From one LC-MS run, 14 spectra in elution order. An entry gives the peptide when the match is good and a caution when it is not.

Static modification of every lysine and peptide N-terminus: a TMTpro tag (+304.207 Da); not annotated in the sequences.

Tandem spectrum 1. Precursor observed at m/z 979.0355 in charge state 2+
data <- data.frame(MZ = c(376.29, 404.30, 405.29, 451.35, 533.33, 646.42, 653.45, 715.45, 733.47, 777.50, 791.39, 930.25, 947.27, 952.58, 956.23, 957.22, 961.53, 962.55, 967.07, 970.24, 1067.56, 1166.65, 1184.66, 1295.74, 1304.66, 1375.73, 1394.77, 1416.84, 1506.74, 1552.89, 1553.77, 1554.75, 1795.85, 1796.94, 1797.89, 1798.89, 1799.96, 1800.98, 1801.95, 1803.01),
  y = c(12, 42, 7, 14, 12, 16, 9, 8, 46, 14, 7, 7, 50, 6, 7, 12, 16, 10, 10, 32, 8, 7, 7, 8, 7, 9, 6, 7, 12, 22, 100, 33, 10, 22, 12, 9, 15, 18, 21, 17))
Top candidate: EEVEVAQVQ[Deamidated]VPTPAR
Posterior probability: 0.45
Lower-ranked matches: EEVEVAQ[Deamidated]VQVPTPAR 0.20
Peak labels for the leading candidate: 376.29 y7-H2O²⁺, 791.39 b4, 961.53 b6, 962.55 b6 M+1, 970.24 prec-H2O²⁺, 1067.56 y10, 1166.65 y11, 1295.74 y12, 1394.77 y13, 1416.84 b10, 1506.74 y14-NH3

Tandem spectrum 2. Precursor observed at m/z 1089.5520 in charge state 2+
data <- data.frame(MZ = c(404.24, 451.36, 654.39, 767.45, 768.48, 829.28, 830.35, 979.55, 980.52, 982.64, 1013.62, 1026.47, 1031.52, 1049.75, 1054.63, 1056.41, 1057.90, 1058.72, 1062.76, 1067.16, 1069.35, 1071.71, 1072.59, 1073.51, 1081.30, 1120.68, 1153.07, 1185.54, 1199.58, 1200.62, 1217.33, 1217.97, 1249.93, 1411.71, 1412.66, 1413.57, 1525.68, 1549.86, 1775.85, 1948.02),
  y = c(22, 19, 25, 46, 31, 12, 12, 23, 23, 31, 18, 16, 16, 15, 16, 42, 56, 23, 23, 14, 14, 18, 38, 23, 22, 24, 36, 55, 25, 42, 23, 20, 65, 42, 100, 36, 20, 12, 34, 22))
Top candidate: VSYIPDEQIAQ[Deamidated]GPENGR
Posterior probability: 0.50
Lower-ranked matches: none found
Peak labels: 404.24 b1, 654.39 b3, 767.45 b4, 829.28 y8, 979.55 b6, 1199.58 y11, 1411.71 y13, 1549.86 b11

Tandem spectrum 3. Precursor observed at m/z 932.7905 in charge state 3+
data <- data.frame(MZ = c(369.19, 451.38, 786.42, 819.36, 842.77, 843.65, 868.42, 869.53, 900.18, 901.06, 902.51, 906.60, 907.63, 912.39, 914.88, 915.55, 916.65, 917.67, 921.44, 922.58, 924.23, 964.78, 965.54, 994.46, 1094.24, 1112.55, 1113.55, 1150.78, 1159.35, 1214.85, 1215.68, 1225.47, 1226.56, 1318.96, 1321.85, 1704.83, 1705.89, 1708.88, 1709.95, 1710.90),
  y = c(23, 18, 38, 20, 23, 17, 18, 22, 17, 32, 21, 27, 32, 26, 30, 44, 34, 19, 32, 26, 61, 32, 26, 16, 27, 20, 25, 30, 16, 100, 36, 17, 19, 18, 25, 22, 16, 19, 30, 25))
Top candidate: QAVSELDEEQ[Deamidated]HLEDEELQPPR
Posterior probability: 0.75
Lower-ranked matches: none found
Peak labels: 369.19 y3, 786.42 b11²⁺, 819.36 b5, 842.77 b12²⁺, 868.42 y7, 907.63 b13²⁺, 915.55 b6-NH3, 964.78 b14²⁺, 1094.24 b16²⁺, 1112.55 y9, 1150.78 b17²⁺, 1214.85 b18²⁺, 1225.47 y10

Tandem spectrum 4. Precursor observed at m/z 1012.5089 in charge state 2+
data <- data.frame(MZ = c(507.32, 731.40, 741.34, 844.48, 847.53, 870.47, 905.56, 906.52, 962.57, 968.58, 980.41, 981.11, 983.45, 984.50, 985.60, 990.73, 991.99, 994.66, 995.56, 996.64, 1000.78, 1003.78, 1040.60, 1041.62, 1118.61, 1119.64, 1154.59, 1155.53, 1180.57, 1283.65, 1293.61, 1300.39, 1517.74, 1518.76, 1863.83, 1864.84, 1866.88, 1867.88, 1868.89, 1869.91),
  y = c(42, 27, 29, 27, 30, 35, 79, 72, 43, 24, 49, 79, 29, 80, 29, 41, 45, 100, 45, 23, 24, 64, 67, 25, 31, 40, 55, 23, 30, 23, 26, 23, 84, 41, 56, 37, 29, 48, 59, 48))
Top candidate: SDSFENPVLQQH[Oxidation]FR
Posterior probability: 0.35
Lower-ranked matches: none found
Peak labels: 507.32 b2, 731.40 y5, 741.34 b4, 844.48 y6, 870.47 b5, 984.50 b6, 985.60 b6 M+1, 1003.78 prec-H2O²⁺, 1040.60 y8, 1041.62 y8 M+1, 1154.59 y9, 1155.53 y9 M+1, 1180.57 b8, 1283.65 y10, 1293.61 b9, 1517.74 y12, 1518.76 y12 M+1

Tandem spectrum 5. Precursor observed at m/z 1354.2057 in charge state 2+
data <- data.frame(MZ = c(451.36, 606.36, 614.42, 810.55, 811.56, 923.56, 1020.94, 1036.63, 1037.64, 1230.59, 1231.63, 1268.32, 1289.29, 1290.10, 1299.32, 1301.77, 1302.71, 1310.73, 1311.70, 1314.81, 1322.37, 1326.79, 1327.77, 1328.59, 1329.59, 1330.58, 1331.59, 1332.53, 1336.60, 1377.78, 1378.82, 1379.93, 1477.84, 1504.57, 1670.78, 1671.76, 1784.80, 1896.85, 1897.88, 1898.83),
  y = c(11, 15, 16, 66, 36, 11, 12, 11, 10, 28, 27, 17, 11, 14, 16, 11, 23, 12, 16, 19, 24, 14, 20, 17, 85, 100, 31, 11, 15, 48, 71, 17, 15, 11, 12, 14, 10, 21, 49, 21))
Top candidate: WDGEGSMYVPEDLLPVYK with an M+1 precursor
Posterior probability: 0.90
Lower-ranked matches: none found
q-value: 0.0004
Peak labels: 451.36 y1, 606.36 b2, 614.42 y2, 810.55 y4, 811.56 y4 M+1, 923.56 y5, 1036.63 y6, 1230.59 b8, 1311.70 b9-H2O, 1329.59 b9, 1377.78 y9, 1670.78 b12, 1671.76 b12 M+1, 1896.85 b14

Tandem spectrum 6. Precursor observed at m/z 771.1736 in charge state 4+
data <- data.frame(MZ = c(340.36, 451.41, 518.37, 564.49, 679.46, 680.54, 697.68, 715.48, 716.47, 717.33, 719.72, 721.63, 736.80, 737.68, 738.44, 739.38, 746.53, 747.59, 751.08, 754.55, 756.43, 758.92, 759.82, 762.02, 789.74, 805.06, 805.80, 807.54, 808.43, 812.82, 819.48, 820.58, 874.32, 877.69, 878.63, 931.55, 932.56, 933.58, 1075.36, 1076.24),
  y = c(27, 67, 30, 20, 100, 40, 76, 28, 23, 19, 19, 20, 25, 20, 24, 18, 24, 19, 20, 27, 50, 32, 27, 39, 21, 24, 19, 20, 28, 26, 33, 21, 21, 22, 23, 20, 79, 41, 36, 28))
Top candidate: NVPGFLPTNDLSQPTGFLAQPMK with an M+1 precursor
Posterior probability: 0.85
Lower-ranked matches: none found
Peak labels: 340.36 y3²⁺, 451.41 y1, 518.37 b2, 564.49 y2-H2O, 679.46 y3, 680.54 y3 M+1, 736.80 b11²⁺, 805.06 y12²⁺, 807.54 y4, 819.48 b5, 820.58 b5 M+1, 878.63 y5, 932.56 b6, 933.58 b6 M+1, 1075.36 y17²⁺

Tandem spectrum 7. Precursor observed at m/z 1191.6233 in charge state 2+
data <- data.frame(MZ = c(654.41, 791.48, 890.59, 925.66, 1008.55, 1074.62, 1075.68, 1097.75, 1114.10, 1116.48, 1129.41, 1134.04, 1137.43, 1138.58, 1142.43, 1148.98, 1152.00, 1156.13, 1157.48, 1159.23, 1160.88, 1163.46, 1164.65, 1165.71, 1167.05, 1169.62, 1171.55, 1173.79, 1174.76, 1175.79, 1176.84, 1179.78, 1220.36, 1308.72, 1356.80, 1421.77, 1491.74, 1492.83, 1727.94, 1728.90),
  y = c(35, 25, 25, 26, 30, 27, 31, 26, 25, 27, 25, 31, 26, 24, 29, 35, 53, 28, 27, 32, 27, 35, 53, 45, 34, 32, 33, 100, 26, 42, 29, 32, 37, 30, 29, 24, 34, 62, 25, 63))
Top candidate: FSDHVALLSVFQAWDDAR with an M+1 precursor
Posterior probability: 0.40
Lower-ranked matches: FSDHVALLSVFQ[Deamidated]AWDDAR 0.10
Peak labels for the leading candidate: 654.41 b3, 791.48 b4, 890.59 b5, 1008.55 y8, 1074.62 b7, 1169.62 b8-H2O, 1491.74 y13, 1727.94 y15

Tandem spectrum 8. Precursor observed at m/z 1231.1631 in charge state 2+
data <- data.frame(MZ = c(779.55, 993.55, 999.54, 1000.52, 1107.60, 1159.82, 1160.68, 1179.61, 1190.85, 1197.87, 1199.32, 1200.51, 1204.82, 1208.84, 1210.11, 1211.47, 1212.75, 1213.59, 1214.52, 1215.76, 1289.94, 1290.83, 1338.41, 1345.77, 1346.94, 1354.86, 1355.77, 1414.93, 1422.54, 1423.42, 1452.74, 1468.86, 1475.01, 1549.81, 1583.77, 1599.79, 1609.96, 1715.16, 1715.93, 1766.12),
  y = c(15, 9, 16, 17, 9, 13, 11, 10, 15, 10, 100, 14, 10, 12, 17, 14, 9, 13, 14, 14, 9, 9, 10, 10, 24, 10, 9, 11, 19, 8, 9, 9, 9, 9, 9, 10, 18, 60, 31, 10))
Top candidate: EVDMVDITEDFLVQAK with an M+1 precursor
Posterior probability: 0.45
Lower-ranked matches: EVDMVDITEDFLVQ[Deamidated]AK 0.15
Peak labels for the leading candidate: 779.55 b4, 993.55 b6, 1107.60 y7-NH3, 1354.86 y9, 1355.77 y9 M+1

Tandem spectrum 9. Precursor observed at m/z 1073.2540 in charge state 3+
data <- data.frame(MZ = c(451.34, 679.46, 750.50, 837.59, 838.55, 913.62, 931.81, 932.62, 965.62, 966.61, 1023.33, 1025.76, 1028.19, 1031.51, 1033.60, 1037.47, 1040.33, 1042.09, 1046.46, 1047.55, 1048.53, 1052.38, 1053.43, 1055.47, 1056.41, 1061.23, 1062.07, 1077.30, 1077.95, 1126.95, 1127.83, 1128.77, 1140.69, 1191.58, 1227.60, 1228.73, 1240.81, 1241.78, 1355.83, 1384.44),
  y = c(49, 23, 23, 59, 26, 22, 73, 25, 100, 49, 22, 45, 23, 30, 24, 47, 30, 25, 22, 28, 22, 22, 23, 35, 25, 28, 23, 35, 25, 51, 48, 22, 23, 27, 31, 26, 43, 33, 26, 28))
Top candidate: VVSPIIDVINMDNFQYVGASADLK with an M+1 precursor
Posterior probability: 0.40
Lower-ranked matches: VVSPIIDVINMDN[Deamidated]FQYVGASADLK 0.25; VVSPIIDVIN[Deamidated]MDNFQYVGASADLK 0.10; VVSPIIDVINMDNFQ[Deamidated]YVGASADLK 0.05
Peak labels for the leading candidate: 451.34 y1, 679.46 y3, 750.50 y4, 837.59 y5, 838.55 y5 M+1, 913.62 b6, 931.81 b14²⁺ or y14²⁺, 965.62 y7, 966.61 y7 M+1, 1077.30 b16²⁺, 1126.95 b17²⁺, 1227.60 y9, 1228.73 y9 M+1, 1240.81 b9, 1241.78 b9 M+1, 1355.83 y10

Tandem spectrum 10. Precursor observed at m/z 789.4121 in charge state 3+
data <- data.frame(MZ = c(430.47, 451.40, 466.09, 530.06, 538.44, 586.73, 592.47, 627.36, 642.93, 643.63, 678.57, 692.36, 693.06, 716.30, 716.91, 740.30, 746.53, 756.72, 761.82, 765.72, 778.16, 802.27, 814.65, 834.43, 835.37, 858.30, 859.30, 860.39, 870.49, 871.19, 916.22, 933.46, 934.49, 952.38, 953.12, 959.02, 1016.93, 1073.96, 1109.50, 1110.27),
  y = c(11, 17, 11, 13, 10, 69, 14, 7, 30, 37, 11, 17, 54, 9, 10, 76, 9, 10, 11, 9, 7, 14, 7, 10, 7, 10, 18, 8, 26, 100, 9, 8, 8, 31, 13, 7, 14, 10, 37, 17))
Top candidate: ASEPGLAQLLVDQIYENAM
Posterior probability: 0.90
Lower-ranked matches: none found
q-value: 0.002
Peak labels: 430.47 b6²⁺, 586.73 b9²⁺, 592.47 b3, 627.36 y5, 642.93 b10²⁺, 692.36 b11²⁺, 740.30 y6, 746.53 b5, 859.30 b6, 860.39 b6 M+1, 870.49 b14²⁺, 952.38 b15²⁺, 1016.93 b16²⁺, 1073.96 b17²⁺, 1109.50 b18²⁺

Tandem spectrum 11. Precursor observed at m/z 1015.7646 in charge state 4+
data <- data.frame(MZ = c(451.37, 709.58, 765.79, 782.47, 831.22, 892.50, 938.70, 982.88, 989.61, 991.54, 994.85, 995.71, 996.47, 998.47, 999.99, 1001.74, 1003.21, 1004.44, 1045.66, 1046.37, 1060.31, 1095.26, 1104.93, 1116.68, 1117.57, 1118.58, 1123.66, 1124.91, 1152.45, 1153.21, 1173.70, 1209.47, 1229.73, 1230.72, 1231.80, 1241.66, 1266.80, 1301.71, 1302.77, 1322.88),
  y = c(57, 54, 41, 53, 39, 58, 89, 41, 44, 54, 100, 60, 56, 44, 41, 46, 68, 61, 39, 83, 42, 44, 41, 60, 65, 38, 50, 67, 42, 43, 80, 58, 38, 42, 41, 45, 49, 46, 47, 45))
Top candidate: no peptide assigned

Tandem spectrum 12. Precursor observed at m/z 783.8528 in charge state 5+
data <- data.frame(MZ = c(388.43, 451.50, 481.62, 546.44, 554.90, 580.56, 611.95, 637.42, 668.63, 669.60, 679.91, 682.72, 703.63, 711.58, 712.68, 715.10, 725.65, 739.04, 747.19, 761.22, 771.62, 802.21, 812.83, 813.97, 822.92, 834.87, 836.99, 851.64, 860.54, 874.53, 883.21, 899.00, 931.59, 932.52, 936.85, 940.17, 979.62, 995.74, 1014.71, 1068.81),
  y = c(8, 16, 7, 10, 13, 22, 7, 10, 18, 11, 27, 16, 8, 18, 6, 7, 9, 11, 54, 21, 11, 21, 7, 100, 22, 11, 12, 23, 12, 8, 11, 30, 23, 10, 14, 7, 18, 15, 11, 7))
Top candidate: SIYPTLEIDIEGELQKLKGYMEK with an M+1 precursor
Posterior probability: 0.95
Lower-ranked matches: none found
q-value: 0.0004
Peak labels: 451.50 y1, 580.56 y2, 668.63 b3, 682.72 y6²⁺, 711.58 y3, 712.68 y3 M+1, 822.92 y13³⁺, 860.54 y14³⁺, 874.53 y4, 883.21 b13²⁺, 899.00 y15³⁺, 931.59 y5, 932.52 y5 M+1, 979.62 b6 or y17³⁺, 1014.71 b19³⁺, 1068.81 b20³⁺

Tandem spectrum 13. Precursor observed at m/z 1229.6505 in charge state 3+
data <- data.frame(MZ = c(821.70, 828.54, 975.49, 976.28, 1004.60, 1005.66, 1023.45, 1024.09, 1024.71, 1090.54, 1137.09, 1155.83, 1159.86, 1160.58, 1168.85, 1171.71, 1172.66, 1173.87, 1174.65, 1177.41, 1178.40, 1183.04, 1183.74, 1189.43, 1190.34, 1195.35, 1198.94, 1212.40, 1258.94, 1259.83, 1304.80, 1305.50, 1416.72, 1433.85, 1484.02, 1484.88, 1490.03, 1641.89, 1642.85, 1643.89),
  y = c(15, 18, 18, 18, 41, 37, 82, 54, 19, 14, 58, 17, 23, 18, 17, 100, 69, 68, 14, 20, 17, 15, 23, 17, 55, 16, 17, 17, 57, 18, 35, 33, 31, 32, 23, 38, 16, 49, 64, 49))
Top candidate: GPNLVESAVPEMIPPTLFGLTEFN[Deamidated]PEIQVSR
Posterior probability: 0.50
Lower-ranked matches: none found
Peak labels: 821.70 b13²⁺, 828.54 y7, 975.49 y17²⁺, 1023.45 y18²⁺, 1090.54 y9, 1171.71 b9, 1172.66 b9 M+1, 1258.94 y22²⁺, 1433.85 y12, 1641.89 b13

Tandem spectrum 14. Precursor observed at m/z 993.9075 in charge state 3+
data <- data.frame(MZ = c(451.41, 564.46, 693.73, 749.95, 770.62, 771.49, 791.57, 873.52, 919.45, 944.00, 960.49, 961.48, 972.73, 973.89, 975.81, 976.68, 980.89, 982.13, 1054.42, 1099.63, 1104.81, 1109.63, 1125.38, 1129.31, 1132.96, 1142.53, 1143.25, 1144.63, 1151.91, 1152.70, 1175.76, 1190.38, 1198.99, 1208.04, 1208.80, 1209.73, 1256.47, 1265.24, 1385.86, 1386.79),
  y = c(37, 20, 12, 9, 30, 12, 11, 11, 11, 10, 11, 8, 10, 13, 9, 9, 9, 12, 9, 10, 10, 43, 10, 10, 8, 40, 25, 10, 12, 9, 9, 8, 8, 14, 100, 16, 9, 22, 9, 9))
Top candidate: NVILEVNEAVLTESMIQNLIK with an M+1 precursor
Posterior probability: 0.65
Lower-ranked matches: NVILEVNEAVLTESMIQ[Deamidated]NLIK 0.10; NVILEVN[Deamidated]EAVLTESMIQNLIK 0.05
Peak labels for the leading candidate: 451.41 y1, 564.46 y2, 693.73 b10²⁺, 749.95 b11²⁺, 791.57 y4, 873.52 b5, 919.45 y5, 972.73 b6, 1142.53 b18-H2O²⁺, 1151.91 b18²⁺, 1208.04 b19²⁺, 1385.86 b10, 1386.79 b10 M+1

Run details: Organism: Homo sapiens. HEK293T cells were subjected to Torin1 treatment or withdrawal of single amino acids, and newly synthesized proteins were labelled with azidohomoalanine, enriched on streptavidin and quantified by TMTpro 16plex. Recorded for this sample: strain: HEK293T; material: cultured cells; extract: AHA-labelled newly synthesized proteins, streptavidin enrichment. Digested with trypsin. Acquisition details: instrument Orbitrap Fusion Lumos, fragmentation CID. Fragment masses are of low resolution, good to about 0.5 m/z.